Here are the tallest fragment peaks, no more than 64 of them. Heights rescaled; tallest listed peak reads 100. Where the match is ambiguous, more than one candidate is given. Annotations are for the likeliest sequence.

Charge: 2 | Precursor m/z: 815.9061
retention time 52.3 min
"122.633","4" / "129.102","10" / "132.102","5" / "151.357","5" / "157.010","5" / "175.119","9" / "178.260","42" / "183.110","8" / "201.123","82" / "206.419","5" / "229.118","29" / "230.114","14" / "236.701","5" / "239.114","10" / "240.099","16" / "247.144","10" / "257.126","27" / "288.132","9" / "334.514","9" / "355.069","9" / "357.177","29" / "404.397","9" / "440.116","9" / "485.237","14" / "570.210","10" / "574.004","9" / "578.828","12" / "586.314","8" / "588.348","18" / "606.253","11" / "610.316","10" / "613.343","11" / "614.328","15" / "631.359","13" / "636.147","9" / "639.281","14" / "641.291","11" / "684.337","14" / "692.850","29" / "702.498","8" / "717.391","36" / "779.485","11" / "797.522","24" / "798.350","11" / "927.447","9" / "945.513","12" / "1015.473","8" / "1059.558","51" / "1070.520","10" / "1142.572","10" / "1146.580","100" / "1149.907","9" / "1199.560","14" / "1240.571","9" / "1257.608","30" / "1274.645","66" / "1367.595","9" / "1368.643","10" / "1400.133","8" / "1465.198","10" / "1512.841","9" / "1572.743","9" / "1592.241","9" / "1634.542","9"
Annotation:
132.102,y1 +L
588.348,y5
717.391,y6 +E
945.513,y8 +EV
1059.558,y9 +N
1146.580,y10 +S
1274.645,y11 +Q
229.118,b2 +DI
357.177,b3 +Q
485.237,b4 +Q
1199.560,b10
1257.608,y11-NH3
692.850,y12-H2O++
201.123,a2
230.114,int. TQ
257.126,int. QQ
Matches:
- DIQQSNEVERTQAL, probability 99%
Modified residues: none | Calculated mass: 1629.7958 Da | Bond coverage: 9 of 13 | Order not fixed by the main ion series: D1-I2, E7-V8, T11-A13

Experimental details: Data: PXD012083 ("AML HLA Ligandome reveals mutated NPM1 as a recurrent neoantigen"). Source organism: Homo sapiens. Sample conditions: clinical group: acute myeloid leukemia; extract: HLA-bound peptides (immunoprecipitation). Peptides analyzed as is, no protease digest. The spectra were recorded with HCD fragmentation.